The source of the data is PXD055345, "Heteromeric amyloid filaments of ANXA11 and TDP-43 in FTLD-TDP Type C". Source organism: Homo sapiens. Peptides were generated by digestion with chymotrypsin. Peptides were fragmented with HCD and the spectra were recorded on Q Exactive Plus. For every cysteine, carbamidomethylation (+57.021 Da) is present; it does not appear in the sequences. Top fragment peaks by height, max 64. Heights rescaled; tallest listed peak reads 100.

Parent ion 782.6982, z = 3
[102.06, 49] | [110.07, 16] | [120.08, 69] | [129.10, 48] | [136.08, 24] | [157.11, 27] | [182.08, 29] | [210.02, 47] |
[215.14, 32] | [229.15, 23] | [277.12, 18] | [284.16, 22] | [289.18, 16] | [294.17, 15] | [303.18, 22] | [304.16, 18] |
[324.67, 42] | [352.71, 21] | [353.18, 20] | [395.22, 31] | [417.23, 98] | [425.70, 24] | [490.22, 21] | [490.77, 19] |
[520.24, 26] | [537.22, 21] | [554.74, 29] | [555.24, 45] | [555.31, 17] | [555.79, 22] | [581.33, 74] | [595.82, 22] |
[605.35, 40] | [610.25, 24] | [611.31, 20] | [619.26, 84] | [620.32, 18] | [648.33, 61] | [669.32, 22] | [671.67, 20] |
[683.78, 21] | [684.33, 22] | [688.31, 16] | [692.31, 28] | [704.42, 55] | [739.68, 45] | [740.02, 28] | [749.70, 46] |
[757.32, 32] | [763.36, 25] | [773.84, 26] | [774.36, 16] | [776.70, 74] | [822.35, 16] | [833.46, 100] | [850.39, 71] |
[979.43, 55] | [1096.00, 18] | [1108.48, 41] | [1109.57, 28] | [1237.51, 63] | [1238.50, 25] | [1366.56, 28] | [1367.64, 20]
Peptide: RHTPLVEFEEEESDKRESE
How sure: 99%
Modifications: none | Formula: C98H152N28O39 | Precursor mass error: -1.9 ppm | Backbone bonds with an ion: 13 of 18 | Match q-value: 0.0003 | Protein: Methylcrotonoyl-CoA carboxylase subunit alpha, mitochondrial (MCCC1, Q96RQ3) | Protein positions: 707-725 | Organism: Homo sapiens | Measured neutral mass: 2345.073 Da | Peptide ends: one end was not made by the enzyme | Order not shown by the fragments: R1-H2, P4-L5, R16-E19
Identified fragments: 520.24 is y4 | 648.33 is y5 | 324.67 is y5^2 | 763.36 is y6 | 850.39 is y7 | 425.70 is y7^2 | 979.43 is y8 | 490.22 is y8^2 | 1108.48 is y9 | 554.74 is y9^2 | 1237.51 is y10 | 619.26 is y10^2 | 1366.56 is y11 | 683.78 is y11^2 | 757.32 is y12^2 | 294.17 is b2 | 395.22 is b3 | 605.35 is b5 | 303.18 is b5^2 | 704.42 is b6 | 352.71 is b6^2 | 833.46 is b7 | 417.23 is b7^2 | 490.77 is b8^2 | 1109.57 is b9 | 1367.64 is b11 | 684.33 is b11^2 | 610.25 is y10-18^2 | 776.70 is prec-18^3 | 277.12 is int. EF | 102.06 is imm. E | 110.07 is imm. H | 120.08 is imm. F